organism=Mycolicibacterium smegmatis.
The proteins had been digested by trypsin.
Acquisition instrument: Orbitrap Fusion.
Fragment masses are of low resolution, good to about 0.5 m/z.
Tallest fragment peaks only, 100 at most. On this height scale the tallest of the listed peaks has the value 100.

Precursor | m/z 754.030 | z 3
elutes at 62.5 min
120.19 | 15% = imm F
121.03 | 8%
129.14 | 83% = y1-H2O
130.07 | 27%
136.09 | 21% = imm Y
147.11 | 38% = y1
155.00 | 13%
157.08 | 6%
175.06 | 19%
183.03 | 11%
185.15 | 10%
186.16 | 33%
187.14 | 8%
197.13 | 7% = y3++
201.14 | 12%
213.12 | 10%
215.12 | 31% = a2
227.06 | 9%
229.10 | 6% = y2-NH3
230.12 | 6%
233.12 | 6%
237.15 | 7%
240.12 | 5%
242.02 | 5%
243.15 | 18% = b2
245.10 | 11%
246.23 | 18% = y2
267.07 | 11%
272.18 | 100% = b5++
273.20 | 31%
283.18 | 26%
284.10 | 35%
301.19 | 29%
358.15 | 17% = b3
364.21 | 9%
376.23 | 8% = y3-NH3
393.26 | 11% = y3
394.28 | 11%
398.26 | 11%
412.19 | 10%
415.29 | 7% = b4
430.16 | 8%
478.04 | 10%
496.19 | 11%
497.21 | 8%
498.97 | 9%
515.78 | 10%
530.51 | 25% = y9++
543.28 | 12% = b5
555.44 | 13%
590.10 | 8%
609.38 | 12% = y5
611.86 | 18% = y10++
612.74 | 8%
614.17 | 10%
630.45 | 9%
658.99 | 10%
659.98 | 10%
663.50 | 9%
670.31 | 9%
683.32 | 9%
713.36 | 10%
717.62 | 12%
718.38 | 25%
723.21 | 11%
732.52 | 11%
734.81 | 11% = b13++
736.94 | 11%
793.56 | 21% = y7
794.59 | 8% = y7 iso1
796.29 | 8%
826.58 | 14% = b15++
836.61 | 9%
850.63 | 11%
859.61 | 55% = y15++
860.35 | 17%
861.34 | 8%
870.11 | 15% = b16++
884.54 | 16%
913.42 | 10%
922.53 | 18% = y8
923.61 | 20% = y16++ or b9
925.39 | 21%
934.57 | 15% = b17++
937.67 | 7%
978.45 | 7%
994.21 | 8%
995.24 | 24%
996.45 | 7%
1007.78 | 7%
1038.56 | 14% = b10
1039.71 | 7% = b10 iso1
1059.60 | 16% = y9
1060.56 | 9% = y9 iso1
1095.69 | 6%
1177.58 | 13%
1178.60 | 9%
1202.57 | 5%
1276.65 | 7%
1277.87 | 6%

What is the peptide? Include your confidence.
LEDGKPGEPDYHEALSEFVK
Match probability: 0.99

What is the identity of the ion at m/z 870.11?
m/z 870.11 is due to b16++, that is, the first 16 residues (LEDGKPGEPDYHEALS), charge 2+.

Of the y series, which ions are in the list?
y1, y2, y3, y5, y7, y8, y9, y10 and y15.

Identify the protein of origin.
Hemerythrin HHE cation binding region (MSMEI_6051, I7GAB3), residues 89 to 108.

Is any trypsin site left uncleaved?
Missed sites: 0.